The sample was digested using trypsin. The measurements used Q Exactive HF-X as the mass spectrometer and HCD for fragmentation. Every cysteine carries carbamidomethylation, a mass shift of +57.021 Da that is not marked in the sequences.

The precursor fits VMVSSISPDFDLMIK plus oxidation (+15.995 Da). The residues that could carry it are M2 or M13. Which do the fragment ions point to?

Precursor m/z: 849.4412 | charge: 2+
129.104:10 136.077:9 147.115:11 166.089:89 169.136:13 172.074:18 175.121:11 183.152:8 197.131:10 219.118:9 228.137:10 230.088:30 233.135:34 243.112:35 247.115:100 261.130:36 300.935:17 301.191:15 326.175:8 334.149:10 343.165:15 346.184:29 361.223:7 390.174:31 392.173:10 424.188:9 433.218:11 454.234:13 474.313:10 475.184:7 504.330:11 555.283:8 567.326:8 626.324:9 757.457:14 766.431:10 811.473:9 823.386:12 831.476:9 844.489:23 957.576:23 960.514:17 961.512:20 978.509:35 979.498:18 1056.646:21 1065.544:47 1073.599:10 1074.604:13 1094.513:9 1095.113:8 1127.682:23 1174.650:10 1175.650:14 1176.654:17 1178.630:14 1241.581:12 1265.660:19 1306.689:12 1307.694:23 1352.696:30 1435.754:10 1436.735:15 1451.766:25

b2 at 247.115, y8 at 978.509 and y9 at 1065.544: consistent with M2, not with M13. With the modification at M2, the peptide reads VM(ox)VSSISPDFDLMIK.

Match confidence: 99%
Identified fragments: 147.115: y1, 504.330: y4, 766.431: y6, 978.509: y8, 1065.544: y9, 1178.630: y10, 1265.660: y11, 1352.696: y12, 1451.766: y13, 247.115: b2, 346.184: b3, 433.218: b4, 129.104: y1-H2O, 219.118: a2, 334.149: internal M(ox)VS
Probable second peptide in the scan: M(ox)LEMTIEELDLSVR [z=2] - 175.121: y1, 261.130: b2, 361.223: y3, 390.174: b3, 474.313: y4, 960.514: y8, 1073.599: y9, 1174.650: y10